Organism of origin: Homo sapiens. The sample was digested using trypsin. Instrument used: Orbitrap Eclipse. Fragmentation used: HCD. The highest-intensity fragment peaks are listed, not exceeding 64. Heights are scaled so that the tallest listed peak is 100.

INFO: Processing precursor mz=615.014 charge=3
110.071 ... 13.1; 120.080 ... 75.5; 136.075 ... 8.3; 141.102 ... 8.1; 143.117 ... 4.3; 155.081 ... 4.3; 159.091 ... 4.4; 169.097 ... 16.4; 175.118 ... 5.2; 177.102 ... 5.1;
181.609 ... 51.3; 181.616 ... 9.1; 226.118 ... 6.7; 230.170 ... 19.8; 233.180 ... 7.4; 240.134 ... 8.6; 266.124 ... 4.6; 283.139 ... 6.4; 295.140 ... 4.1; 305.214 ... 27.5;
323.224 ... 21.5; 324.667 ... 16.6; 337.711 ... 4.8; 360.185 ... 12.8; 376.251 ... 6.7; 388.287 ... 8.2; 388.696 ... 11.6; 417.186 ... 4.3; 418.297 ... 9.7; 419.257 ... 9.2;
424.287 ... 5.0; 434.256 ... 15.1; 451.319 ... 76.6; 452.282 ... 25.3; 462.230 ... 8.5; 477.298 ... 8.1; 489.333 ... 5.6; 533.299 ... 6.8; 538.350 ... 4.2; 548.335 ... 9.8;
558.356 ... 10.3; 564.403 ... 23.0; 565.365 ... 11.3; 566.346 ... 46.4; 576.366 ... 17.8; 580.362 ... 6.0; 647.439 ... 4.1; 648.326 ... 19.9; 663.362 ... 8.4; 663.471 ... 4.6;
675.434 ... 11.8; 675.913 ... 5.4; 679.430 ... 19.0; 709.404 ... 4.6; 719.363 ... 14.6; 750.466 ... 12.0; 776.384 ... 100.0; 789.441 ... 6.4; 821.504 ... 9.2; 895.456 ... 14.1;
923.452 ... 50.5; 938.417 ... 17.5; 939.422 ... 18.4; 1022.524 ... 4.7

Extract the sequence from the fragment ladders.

The precursor at m/z 615.014, charge 3+, has a neutral mass of 1842.020 Da.

y ions, from the C-terminus, starting at water plus a proton (19.018):
y1 451.319: +432.301 = K(+304.21)
y2 566.346: +115.027 = D
y3 679.430: +113.084 = L/I
y4 750.466: +71.036 = A
y5 821.504: +71.038 = A
Final y -> MH+: 1021.52 = residues left unassigned

b-ion series, N-terminus onward, starting at 1.007 (a proton):
b1 419.257: +418.250 = N with the terminal +304.21
b2 533.299: +114.042 = N
b3 648.326: +115.027 = D
b4 719.363: +71.037 = A
b5 776.384: +57.021 = G
b6 923.452: +147.068 = F
b7 1022.524: +99.072 = V

Match = (+304.21)-NNDAGFVAALDK(+304.21), mass (calc.) = 1842.013 Da. The mass differences alone cannot distinguish L from I.

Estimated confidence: 0.99
What each peak is:
  120.080 immonium F
  305.214 cleaved tag
  419.257 b1
  451.319 y1
  533.299 b2
  548.335 y2-18
  566.346 y2
  648.326 b3
  679.430 y3
  719.363 b4
  750.466 y4
  776.384 b5
  821.504 y5
  895.456 a6
  923.452 b6
  1022.524 b7